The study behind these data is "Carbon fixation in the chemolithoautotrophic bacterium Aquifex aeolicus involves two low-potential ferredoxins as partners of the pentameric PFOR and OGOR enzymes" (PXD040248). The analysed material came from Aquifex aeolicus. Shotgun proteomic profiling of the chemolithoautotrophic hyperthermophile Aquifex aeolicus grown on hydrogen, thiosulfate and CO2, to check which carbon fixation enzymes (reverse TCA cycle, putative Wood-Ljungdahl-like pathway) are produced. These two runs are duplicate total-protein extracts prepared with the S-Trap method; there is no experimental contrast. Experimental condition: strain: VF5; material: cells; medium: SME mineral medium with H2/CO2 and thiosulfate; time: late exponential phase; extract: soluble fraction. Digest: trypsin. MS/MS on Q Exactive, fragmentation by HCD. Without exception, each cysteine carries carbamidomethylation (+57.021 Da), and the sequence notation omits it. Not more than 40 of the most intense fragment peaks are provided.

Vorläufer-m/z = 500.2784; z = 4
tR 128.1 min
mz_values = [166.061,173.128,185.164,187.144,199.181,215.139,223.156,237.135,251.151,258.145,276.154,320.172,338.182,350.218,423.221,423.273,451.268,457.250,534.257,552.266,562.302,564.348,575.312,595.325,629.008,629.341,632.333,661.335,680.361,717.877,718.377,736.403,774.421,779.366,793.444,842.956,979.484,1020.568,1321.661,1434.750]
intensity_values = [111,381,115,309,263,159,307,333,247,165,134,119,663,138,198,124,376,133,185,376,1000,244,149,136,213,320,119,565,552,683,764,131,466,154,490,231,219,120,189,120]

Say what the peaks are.
276.154 -> y2, 423.221 -> y3, 552.266 -> y4, 680.361 -> y5, 793.444 -> y6, 1020.568 -> y8, 575.312 -> y9 2+, 1321.661 -> y11, 661.335 -> y11 2+, 1434.750 -> y12, 717.877 -> y12 2+, 774.421 -> y13 2+, 842.956 -> y14 2+, 562.302 -> y14 3+, 595.325 -> y15 3+, 629.008 -> y16 3+, 215.139 -> b2, 451.268 -> b4, 564.348 -> b5, 258.145 -> y2-H2O, 534.257 -> y4-H2O, 187.144 -> a2, 423.273 -> a4, 223.156 -> int(HI-CO), 237.135 -> int(VH), 251.151 -> int(HI), 320.172 -> int(TVH-H2O), 338.182 -> int(TVH), 350.218 -> int(VHI), 629.341 -> y16 3+ isotope, 718.377 -> y12 2+ isotope

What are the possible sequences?
LTVHILGDENLLKEFEK
Reliability: firm
Alternatives: none found

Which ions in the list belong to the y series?
y2, y3, y4, y5, y6, y8, y9, y11, y12, y13, y14, y15 and y16.